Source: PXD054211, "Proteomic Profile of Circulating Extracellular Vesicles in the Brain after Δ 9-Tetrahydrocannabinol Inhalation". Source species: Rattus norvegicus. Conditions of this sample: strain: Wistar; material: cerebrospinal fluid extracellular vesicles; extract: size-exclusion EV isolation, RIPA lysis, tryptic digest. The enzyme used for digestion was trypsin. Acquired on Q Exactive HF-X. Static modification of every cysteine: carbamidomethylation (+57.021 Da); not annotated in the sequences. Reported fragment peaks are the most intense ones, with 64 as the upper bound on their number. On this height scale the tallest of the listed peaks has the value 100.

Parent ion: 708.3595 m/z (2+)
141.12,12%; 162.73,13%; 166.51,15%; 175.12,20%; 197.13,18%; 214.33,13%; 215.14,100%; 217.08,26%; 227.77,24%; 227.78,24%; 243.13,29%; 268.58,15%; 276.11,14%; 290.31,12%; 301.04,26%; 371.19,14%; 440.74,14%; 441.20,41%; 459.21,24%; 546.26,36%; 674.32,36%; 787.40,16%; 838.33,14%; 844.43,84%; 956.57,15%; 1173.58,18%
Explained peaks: 175.12 (y(1)) | 215.14 (a(2)) | 217.08 (int TD) | 243.13 (b(2)) | 441.20 (b(4)-H2O) | 459.21 (b(4)) | 546.26 (y(5)) | 674.32 (y(6)) | 787.40 (y(7)) | 844.43 (y(8)) | 1173.58 (y(11))
First choice: EITDIGLQGAQDR, very high
Mods: none; Mass error: -0.5 ppm; Explained intensity: 64%; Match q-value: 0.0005; Protein match: Polyunsaturated fatty acid lipoxygenase ALOX15 (Alox15, Q02759); Neutral mass: 1414.704 Da; Order not fixed by the main ion series: E1-I2, T3-D4, G9-D12